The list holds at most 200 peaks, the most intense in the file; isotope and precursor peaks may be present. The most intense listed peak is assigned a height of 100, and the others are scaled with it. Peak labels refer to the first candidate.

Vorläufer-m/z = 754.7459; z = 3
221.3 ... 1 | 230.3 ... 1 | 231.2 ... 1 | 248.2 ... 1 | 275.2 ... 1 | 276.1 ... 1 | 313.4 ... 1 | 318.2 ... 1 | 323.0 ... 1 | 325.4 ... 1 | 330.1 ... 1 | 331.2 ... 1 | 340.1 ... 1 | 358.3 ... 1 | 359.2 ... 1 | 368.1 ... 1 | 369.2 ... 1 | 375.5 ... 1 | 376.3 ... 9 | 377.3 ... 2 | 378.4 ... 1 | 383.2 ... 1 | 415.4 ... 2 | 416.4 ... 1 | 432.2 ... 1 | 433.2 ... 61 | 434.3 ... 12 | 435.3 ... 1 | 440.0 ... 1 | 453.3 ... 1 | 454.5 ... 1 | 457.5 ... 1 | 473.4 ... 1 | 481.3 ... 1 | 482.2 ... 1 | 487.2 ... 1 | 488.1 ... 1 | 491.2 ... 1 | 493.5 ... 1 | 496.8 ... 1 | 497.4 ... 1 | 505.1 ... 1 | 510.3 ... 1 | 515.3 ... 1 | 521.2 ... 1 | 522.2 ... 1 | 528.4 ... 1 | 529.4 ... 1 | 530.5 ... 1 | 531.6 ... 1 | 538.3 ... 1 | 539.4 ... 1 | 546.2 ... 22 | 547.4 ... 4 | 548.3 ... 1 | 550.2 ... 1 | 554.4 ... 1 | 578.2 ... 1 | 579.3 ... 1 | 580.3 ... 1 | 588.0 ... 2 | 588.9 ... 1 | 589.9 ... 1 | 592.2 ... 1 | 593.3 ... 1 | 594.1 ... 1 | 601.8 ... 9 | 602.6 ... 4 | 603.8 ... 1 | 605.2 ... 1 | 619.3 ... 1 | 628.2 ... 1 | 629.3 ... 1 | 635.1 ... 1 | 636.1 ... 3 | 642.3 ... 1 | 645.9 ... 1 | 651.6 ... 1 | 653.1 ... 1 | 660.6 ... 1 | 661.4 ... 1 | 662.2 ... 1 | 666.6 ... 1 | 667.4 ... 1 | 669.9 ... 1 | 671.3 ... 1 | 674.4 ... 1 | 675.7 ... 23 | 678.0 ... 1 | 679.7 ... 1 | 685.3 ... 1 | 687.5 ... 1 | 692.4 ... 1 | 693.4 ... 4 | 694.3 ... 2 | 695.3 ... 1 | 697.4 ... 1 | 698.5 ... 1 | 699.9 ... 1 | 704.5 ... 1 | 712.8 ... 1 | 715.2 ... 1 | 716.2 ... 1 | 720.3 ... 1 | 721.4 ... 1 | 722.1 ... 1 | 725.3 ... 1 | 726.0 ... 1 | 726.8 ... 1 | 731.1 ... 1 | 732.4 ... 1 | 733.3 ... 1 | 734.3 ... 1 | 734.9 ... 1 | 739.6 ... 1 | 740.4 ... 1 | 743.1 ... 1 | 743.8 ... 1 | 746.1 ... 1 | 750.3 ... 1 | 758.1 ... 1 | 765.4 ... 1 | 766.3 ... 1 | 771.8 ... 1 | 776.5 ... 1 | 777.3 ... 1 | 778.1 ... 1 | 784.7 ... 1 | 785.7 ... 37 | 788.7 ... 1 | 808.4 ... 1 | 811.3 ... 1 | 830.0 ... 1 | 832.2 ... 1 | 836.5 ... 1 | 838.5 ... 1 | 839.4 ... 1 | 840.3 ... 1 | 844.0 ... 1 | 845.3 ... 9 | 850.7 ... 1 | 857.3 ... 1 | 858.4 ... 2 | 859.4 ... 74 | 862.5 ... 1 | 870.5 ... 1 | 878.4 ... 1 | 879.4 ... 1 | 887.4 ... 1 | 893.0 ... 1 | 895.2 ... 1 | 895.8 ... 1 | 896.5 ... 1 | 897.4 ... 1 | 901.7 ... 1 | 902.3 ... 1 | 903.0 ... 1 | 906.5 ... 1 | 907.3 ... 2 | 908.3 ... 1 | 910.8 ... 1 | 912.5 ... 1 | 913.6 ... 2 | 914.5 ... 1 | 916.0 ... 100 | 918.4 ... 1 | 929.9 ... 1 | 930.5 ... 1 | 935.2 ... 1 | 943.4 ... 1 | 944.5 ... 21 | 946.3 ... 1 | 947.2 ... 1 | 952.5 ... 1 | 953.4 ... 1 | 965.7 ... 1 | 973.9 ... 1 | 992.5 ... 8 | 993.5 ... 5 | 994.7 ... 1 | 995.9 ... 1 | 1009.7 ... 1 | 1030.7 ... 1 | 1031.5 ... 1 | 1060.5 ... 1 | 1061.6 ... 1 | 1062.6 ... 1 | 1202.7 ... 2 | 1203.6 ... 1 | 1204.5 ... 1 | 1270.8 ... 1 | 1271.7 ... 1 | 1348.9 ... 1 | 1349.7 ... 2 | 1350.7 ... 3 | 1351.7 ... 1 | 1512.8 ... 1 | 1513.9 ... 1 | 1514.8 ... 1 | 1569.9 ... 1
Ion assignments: 376.3 y(1) | 433.2 y(2) | 546.2 y(3) | 913.6 y(6) | 636.1 y(9)^2 | 377.3 b(1) | 992.5 b(6) | 601.8 b(8)^2 | 1349.7 b(9) | 675.7 b(9)^2 | 785.7 b(11)^2 | 378.4 b(1)+i | 434.3 y(2)+i | 914.5 y(6)+i | 993.5 b(6)+i
Possible peptides: {"[TMT6plex]-FNNC[Carbamidomethyl]LNPLFYGFLGK[TMT6plex]": "99%"}
Modified residues: a TMT 6/10/11-plex tag on the N-terminus, carbamidomethylation on C4 and a TMT 6/10/11-plex tag on K15; Molecular formula: C102[13C]8H162N22[15N]2O25S; Error: +3.8 ppm; Intensity explained: 40%; Backbone bonds with an ion: 8 of 14; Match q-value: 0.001; Species: Homo sapiens; Measured neutral mass: 2261.216 Da; Termini: one end was not made by the enzyme

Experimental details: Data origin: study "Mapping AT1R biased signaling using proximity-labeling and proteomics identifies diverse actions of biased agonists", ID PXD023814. organism=Homo sapiens. The sample: material: cells (streptavidin-enriched proximity-labeled proteins); genotype: doxycycline-inducible AT1R-APEX overexpression; extract: biotin-streptavidin enrichment; method: TMT multiplexed labeling, Orbitrap. Digestion was done with trypsin. The experiment used CID for fragmentation. The fragment scans are low resolution (about ±0.5 m/z).